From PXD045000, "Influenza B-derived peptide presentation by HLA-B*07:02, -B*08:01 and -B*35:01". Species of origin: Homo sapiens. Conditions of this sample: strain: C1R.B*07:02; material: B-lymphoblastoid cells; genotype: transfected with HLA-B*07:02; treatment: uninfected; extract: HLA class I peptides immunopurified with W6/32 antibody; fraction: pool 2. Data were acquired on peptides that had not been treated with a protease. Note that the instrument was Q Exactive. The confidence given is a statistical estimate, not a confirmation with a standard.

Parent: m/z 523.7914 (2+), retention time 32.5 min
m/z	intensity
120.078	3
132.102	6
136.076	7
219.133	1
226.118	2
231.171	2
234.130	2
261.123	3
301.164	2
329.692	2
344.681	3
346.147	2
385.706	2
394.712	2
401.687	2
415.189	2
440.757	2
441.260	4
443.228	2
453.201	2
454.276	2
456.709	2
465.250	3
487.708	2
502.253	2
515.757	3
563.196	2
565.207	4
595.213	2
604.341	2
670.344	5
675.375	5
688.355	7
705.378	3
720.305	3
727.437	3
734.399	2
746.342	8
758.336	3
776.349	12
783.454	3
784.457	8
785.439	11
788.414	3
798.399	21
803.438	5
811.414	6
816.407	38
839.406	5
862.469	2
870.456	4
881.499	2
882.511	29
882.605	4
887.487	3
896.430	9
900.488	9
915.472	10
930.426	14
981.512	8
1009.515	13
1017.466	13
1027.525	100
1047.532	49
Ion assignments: 816.407: b7, 798.399: b7-H2O, 915.472: b8, 688.355: b6, 132.102: y1, 670.344: b6-H2O, 344.681: b6 2+, 788.414: a7, 887.487: a8, 231.171: y2, 346.147: b3, 502.253: b4, 301.164: b5 2+
Proposed sequence: [Gln->pyro-Glu]-QPHRVSQVL
Conf.: confident
Formula: C46H75N15O13
Theoretical neutral mass: 1045.5669 Da
Precursor error: +1.3 ppm
Matched intensity: 21%
From protein: Rap guanine nucleotide exchange factor 6 (RAPGEF6, Q8TEU7)
Residues: 1174-1182
Taxon: Homo sapiens